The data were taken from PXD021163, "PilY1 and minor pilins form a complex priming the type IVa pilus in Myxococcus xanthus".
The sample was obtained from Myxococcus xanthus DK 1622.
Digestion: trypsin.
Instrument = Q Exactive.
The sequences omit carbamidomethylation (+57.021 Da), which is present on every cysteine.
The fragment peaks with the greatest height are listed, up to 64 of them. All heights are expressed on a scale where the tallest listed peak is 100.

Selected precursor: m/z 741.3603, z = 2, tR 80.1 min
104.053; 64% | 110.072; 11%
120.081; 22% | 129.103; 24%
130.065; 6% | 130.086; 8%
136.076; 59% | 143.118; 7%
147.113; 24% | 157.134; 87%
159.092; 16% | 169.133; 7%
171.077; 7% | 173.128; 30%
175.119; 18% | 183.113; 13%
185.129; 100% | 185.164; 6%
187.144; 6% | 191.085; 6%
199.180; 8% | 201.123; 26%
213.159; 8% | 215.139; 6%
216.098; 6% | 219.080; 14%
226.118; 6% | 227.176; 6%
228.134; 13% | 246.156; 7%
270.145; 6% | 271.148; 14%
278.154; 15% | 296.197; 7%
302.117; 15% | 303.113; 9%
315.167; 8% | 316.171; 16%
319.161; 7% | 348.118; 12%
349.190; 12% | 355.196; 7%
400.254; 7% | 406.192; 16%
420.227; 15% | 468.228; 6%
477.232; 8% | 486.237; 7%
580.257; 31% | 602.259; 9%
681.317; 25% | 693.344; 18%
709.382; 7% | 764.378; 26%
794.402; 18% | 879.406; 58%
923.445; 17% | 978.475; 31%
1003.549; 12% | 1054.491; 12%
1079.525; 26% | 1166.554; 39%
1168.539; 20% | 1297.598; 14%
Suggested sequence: ALMSTVDALCAAMK
Estimated confidence: firm
Other candidates: -
Modified residues: only the fixed ones
Precursor error: -1.9 ppm
Bonds covered: 12 of 13
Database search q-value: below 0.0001
Protein: Phospholipase/carboxylesterase family protein (MXAN_1175, Q1DD38)
Residues: 114-127
Observed mass: 1480.706 Da
Residues whose order the peaks leave open: A1-L2
Labelled peaks: 185.129 is b2+; 157.134 is a2+; 104.053 is immonium M; 879.406 is y8+; 1166.554 is y11+; 978.475 is y9+; 580.257 is y5+; 173.128 is internal TV-CO; 1079.525 is y10+; 201.123 is internal TV; 764.378 is y7+; 147.113 is y1+; 129.103 is y1-H2O+; 693.344 is y6+; 316.171 is b3+; 420.227 is y4+; 278.154 is y2+; 219.080 is internal MS; 1297.598 is y12+; 183.113 is internal TV-H2O; 349.190 is y3+; 303.113 is internal CAA; 130.086 is y1-NH3+; 486.237 is b5-H2O+; 191.085 is internal MS-CO